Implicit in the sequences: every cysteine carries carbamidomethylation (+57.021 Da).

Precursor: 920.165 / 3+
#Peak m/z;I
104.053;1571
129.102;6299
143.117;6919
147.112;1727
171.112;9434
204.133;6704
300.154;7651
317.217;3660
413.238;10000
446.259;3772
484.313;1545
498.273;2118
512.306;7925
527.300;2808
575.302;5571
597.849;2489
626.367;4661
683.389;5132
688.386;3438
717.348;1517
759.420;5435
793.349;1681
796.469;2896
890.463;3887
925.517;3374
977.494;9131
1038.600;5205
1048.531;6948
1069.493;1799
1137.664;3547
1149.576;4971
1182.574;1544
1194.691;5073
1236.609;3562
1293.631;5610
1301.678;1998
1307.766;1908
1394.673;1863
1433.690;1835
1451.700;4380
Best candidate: AVELVKPGMIVGLGTGSTASMAIEELGK (confident, 99%)
Modified residues: none | Elemental formula: C120H208N30O39S2 | Theoretical neutral mass: 2757.4656 Da | Share of listed intensity explained: 87% | Bonds covered: 23 of 27 | Source protein: ribose-5-phosphate isomerase (AXG93_4332s1150, A0A176W2D7) | Location: 112-139 | Species: Marchantia polymorpha | Measured neutral mass: 2757.473 Da
Assignments: b4 at 413.238 | b2 at 171.112 | y9 at 977.494 | b5 at 512.306 | b3 at 300.154 | y10 at 1048.531 | a2 at 143.117 | y2 at 204.133 | y1-H2O at 129.102 | y13 at 1293.631 | y5 at 575.302 | y7 at 759.420 | b10 at 1038.600 | b12 at 1194.691 | y11 at 1149.576 | y15 at 1451.700 | y8 at 890.463 | y4 at 446.259 | y3 at 317.217 | y12 at 1236.609 | b11 at 1137.664 | y6 at 688.386 | b9 at 925.517 | b12 2+ at 597.849 | PGMIV internal at 498.273 | b13 at 1307.766 | y14 at 1394.673 | y15-H2O at 1433.690 | y1 at 147.112 | immonium M at 104.053 | a5 at 484.313 | y15-H2O 2+ at 717.348

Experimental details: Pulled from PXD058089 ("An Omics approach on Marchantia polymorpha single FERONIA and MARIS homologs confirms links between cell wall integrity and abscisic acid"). Species: Marchantia polymorpha. Recorded for this sample: run type: fraction series; material: thallus with rhizoids; pooled conditions: Tak-1, Tak-2, Mpfer-1, Mpmri-1; extract: strong cation exchange fractionation; fraction: SCX fraction 8. The digesting enzyme was trypsin. These are HCD spectra acquired on Q Exactive Plus.